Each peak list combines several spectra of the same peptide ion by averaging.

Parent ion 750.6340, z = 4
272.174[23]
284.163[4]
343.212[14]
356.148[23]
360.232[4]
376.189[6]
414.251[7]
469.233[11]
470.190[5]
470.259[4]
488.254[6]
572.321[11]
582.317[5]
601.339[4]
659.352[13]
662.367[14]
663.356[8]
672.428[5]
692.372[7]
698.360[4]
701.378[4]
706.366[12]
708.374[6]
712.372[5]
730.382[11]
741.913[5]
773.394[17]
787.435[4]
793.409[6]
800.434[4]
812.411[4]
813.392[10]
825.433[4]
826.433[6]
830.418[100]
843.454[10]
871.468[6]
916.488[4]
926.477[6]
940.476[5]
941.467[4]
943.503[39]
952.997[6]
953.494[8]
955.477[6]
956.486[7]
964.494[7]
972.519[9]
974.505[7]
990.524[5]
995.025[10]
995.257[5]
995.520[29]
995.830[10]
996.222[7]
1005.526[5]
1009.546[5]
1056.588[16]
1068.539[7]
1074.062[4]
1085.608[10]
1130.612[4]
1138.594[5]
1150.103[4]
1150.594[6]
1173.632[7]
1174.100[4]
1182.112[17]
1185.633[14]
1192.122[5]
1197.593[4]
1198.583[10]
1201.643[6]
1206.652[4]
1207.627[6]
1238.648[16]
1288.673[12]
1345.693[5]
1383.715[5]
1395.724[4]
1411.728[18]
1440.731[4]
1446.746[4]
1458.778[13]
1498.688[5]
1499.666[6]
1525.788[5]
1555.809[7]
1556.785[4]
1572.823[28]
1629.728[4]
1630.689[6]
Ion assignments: y2 +PR = 272.174 | y3 +A = 343.212 | y4 +A = 414.251 | y6 +SA = 572.321 | y7 +S = 659.352 | y8 +N = 773.394 | y9 +G = 830.418 | y10 +L = 943.503 | y11 +L = 1056.588 | y12 +E = 1185.633 | y14 +PE = 1411.728 | y14(2+) = 706.366 | y19(2+) = 941.467 | y20(2+) +K = 1005.526 | b4 = 488.254 | b5 +L = 601.339 | b6 +E = 730.382 | y9-H2O = 812.411 | y9-NH3 = 813.392 | y10-NH3 = 926.477 | b3-H2O = 284.163 | b6-H2O = 712.372 | internal-PEE = 356.148 | internal-PEEL = 469.233 | internal-NPEE = 470.190 | internal-PEELL = 582.317
Proposed peptide: ISTWLELM(ox)KADGINPEELLGNSSAAAPR
Conf.: 0.75
Alternatives: ISTWLELMKADGINP(ox)EELLGNSSAAAPR (0.25)
Localization is not certain.
Source protein: DNA-binding protein StpA (stpA, P0ACG1)
Taxon: Escherichia coli

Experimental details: Sample source (organism): Escherichia coli. The method of fragmentation was HCD.